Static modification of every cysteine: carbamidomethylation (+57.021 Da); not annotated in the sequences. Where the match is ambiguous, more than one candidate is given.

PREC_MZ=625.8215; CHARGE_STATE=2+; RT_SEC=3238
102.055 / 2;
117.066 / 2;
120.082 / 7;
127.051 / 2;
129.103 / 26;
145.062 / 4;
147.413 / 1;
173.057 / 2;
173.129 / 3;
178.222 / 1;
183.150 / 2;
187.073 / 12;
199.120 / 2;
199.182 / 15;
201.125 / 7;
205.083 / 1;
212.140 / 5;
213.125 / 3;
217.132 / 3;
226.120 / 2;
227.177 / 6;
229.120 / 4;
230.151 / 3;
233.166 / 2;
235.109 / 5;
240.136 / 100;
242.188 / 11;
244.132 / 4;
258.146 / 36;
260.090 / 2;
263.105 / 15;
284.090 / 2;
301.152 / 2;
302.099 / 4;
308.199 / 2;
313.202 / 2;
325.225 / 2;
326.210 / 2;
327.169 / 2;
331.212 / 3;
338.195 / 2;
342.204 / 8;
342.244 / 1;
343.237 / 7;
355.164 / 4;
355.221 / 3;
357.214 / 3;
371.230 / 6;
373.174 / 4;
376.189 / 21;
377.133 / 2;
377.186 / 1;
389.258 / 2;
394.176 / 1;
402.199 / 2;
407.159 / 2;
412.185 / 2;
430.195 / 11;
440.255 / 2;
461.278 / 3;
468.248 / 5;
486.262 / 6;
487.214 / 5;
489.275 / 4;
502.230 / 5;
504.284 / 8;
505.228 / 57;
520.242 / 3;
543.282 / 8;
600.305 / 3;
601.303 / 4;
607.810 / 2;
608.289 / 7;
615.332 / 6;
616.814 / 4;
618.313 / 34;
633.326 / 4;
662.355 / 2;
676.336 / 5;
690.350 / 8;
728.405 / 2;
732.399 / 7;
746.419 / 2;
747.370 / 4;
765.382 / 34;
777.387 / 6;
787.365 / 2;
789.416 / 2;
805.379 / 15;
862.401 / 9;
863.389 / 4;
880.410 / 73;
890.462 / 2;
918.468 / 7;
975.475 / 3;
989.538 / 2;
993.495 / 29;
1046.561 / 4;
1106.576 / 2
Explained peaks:
205.083: y2 +EG
377.133: y4 +DG
505.228: y5 +K
618.313: y6 +L
765.382: y7 +F
880.410: y8 +D
993.495: y9 +L
1106.576: y10 +L
145.062: b2 +GS
258.146: b3 +L
371.230: b4 +L
486.262: b5 +D
633.326: b6 +F
746.419: b7 +L
989.538: b9 +KD
1046.561: b10 +G
187.073: y2-H2O
487.214: y5-H2O
600.305: y6-H2O
747.370: y7-H2O
862.401: y8-H2O
863.389: y8-NH3
975.475: y9-H2O
127.051: b2-H2O
240.136: b3-H2O
468.248: b5-H2O
728.405: b7-H2O
117.066: a2
230.151: a3
343.237: a4
616.814: p-H2O++
173.057: internal DG
173.129: internal SL-CO
199.182: internal LL-CO
201.125: internal SL
227.177: internal LL
229.120: internal LD
235.109: internal DF-CO
242.188: internal LK
244.132: internal KD
263.105: internal DF
284.090: internal DGE-H2O
301.152: internal KDG
302.099: internal DGE
342.204: internal LLD
357.214: internal LKD
376.189: internal LDF
389.258: internal FLK
430.195: internal KDGE
489.275: internal LLDF
504.284: internal DFLK
102.055: imm E
120.082: imm F
377.186: internal LDF isotope
ID: GSLLDFLKDGEG
ID confidence: 99%
Modifications: none
Bonds covered: 9 of 11
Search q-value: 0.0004
Observed mass: 1249.628 Da
Stretches of unproven order: G1-S2, E11-G12

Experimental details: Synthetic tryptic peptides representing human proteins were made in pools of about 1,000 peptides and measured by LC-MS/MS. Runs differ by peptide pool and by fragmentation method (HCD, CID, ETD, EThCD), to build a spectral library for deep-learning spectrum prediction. Conditions of this sample: run type: standard; material: synthetic tryptic peptide pool. The instrument was Orbitrap Fusion ETD, and the fragmentation method was HCD. Material: synthetic peptides.